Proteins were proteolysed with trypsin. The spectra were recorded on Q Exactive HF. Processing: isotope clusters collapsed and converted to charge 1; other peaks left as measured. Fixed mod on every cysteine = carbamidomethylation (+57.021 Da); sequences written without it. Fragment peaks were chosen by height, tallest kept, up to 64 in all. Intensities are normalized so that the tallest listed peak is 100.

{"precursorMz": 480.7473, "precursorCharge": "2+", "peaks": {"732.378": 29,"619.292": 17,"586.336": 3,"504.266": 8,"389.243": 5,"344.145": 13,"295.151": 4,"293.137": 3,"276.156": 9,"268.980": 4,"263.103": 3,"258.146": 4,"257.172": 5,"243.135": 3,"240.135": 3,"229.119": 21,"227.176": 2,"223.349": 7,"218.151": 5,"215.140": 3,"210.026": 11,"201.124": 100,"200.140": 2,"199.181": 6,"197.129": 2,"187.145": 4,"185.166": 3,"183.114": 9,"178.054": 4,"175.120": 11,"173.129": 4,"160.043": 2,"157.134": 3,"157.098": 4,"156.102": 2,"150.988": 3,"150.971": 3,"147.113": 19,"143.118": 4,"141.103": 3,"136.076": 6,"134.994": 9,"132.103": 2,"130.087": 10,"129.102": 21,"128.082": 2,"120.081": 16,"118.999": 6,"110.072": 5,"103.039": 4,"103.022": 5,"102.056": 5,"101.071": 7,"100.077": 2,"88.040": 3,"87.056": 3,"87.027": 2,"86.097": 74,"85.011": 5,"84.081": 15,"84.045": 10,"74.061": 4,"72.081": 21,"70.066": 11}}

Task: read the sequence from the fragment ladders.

A neutral mass of 959.480 Da follows from the precursor at m/z 480.7473 with charge 2+.

With water plus a proton (19.018) as the starting point, the y ladder from the C-terminus reads:
y1 147.113: +128.095 = K
y2 276.156: +129.043 = E
y3 389.243: +113.087 = L/I
y4 504.266: +115.023 = D
y5 619.292: +115.026 = D
y6 732.378: +113.086 = L/I
From the final y ion to the whole peptide (MH+): 228.11 = a gap, perhaps D + L/I, or E + V, or M + P

What the steps support is (228.11 Da)LDDLEK; they leave the rest open. I and L are not distinguished.

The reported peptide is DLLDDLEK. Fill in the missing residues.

Gap 228.11 -> DL (228.111)
Whole peptide: calculated 959.481 Da, measured 959.480.

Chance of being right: 99%
Peak identities: {"84.045": "imm E-H2O", "84.081": "imm K-NH3", "86.097": "imm L/I", "88.040": "a1", "102.056": "imm E", "129.102": "y1-H2O", "130.087": "y1-NH3", "147.113": "y1", "199.181": "int LL-CO", "201.124": "a2", "215.140": "int LE-CO", "227.176": "int LL", "229.119": "b2", "243.135": "int LE", "258.146": "y2-H2O", "276.156": "y2", "344.145": "int LDD", "389.243": "y3", "504.266": "y4", "619.292": "y5", "732.378": "y6"}